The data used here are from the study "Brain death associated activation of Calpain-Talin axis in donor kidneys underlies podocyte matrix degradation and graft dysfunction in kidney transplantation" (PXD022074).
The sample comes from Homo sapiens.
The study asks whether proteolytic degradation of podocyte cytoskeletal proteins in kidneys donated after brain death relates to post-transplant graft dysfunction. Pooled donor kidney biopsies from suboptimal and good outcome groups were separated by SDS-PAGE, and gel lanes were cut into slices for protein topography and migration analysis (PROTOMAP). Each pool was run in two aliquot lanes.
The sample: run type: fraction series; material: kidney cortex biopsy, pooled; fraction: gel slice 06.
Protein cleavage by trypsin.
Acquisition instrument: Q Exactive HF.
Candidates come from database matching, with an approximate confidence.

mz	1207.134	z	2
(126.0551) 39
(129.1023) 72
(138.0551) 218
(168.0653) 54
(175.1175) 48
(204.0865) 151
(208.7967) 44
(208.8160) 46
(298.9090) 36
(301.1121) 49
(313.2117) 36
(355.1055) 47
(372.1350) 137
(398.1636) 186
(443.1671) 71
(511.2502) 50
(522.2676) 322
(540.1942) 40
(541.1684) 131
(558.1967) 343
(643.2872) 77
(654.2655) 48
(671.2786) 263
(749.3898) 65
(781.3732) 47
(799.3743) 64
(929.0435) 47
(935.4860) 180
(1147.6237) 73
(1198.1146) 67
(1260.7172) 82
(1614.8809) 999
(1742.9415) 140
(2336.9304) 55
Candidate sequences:
* C(cam)PNADLKPQEILVSVNIPYSR - near certain
PTMs: carbamidomethylation on C1
Chemical formula: C106H173N29O33S
Calculated monoisotopic mass: 2412.2471 Da
Matched intensity: 77%
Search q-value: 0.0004
Organism: Homo sapiens
Precursor neutral mass: 2412.253 Da
Order not fixed by the main ion series: C1-N3, P8-E10, I11-V13, S14-V15, N16-I17, P18-S20
What each peak is:
1614.8809  y14+
558.1967  b5+
522.2676  y4+
671.2786  b6+
398.1636  int PNAD
935.4860  y8+
372.1350  b3+
541.1684  b5-NH3+
1260.7172  y11+
643.2872  a6+
443.1671  b4+
1198.1146  precursor-H2O++
749.3898  y6+
799.3743  b7+
511.2502  int PNADL
301.1121  int NAD
654.2655  b6-NH3+
175.1175  y1+
781.3732  b7-H2O+
355.1055  b3-NH3+
540.1942  b5-H2O+